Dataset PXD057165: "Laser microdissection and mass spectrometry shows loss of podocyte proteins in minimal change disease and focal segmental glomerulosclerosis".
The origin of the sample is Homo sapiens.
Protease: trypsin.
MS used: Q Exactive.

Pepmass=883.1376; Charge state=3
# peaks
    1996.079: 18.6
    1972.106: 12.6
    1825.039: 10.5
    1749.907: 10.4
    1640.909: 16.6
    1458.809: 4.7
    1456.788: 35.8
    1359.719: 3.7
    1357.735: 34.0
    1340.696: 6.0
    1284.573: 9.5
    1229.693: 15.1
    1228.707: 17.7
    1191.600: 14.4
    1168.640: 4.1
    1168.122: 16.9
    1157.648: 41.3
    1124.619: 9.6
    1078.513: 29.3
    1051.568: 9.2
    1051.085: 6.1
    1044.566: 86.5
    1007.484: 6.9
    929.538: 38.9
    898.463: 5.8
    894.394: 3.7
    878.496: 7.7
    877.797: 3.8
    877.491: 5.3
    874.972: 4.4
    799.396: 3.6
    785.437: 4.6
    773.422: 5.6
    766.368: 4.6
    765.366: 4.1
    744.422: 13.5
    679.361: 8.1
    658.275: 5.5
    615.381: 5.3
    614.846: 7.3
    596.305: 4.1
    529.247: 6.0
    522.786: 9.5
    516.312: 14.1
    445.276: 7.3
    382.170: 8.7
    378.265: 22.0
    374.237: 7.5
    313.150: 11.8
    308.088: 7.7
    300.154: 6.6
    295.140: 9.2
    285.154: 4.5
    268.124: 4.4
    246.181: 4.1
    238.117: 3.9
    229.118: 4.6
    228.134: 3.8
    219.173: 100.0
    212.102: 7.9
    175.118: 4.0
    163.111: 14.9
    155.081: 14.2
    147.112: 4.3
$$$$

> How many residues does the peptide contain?
26 amino acid residues.

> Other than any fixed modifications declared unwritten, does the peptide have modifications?
Modified: yes (deamidation on N17).

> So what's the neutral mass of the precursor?
Multiplying (m/z − 1.00728) by 3 gives a neutral mass of 2646.391 Da.

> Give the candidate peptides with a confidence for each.
GPGTSFEFALAIVEALN[Deamidated]GKEVAAQVK
Est. probability: 0.99
Lower-ranked matches: none in contention

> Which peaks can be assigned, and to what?
| m/z | ion |
|---|---|
| 147.112 | y1 |
| 155.081 | b2 |
| 212.102 | b3 |
| 228.134 | QV internal |
| 229.118 | VE internal |
| 246.181 | y2 |
| 285.154 | a4 |
| 295.140 | b4-H2O |
| 300.154 | VEA internal |
| 313.150 | b4 |
| 374.237 | y3 |
| 382.170 | b5-H2O |
| 445.276 | y4 |
| 516.312 | y5 |
| 522.786 | y10^2 |
| 614.846 | y12^2 |
| 615.381 | y6 |
| 658.275 | b7-H2O |
| 679.361 | y13^2 |
| 744.422 | y7 |
| 785.437 | y15^2 |
| 894.394 | b9 |
| 929.538 | y9 |
| 1007.484 | b10 |
| 1044.566 | y10 |
| 1051.085 | y20^2 |
| 1078.513 | b11 |
| 1124.619 | y21^2 |
| 1157.648 | y11 |
| 1168.122 | y22^2 |
| 1191.600 | b12 |
| 1340.696 | y13-NH3 |
| 1357.735 | y13 |
| 1456.788 | y14 |
| 1640.909 | y16 |
| 1825.039 | y18 |
| 1972.106 | y19 |

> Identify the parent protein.
Parkinson disease protein 7 (PARK7, Q99497), residues 157 to 182.

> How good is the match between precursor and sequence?
m/z (calc) = 883.1374; error = +0.2 ppm.